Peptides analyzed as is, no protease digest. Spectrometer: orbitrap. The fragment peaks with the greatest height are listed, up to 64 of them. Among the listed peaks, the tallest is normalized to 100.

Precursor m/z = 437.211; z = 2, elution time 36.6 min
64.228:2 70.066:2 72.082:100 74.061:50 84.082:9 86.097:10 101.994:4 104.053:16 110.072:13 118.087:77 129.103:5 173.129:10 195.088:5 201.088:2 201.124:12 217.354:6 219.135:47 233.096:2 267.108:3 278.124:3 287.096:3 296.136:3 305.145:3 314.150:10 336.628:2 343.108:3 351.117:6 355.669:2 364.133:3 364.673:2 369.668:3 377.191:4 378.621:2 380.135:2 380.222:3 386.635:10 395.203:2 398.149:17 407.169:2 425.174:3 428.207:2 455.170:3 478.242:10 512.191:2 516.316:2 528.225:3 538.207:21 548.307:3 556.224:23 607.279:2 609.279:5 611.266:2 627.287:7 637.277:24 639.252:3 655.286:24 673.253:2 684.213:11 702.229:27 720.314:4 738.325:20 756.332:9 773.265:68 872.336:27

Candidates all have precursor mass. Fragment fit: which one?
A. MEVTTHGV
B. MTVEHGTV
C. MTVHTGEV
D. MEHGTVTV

The peptide is MEHGTVTV (D). Per candidate, the matched b and y ions number 2 for A, 5 for B, 5 for C and 7 for D.

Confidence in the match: confident, 99%
Matched peaks: 72.082 = immonium V, 74.061 = immonium T, 104.053 = immonium M, 110.072 = immonium H, 118.087 = y1, 195.088 = internal HG, 201.124 = y2-H2O, 219.135 = y2, 233.096 = a2, 267.108 = internal EH, 278.124 = internal HGT-H2O, 296.136 = internal HGT, 369.668 = b7-H2O²⁺, 380.135 = b3-H2O, 395.203 = internal HGTV, 398.149 = b3, 428.207 = precursor-H2O²⁺, 455.170 = b4, 528.225 = a5, 538.207 = b5-H2O, 556.224 = b5, 637.277 = b6-H2O, 655.286 = b6, 738.325 = b7-H2O, 756.332 = b7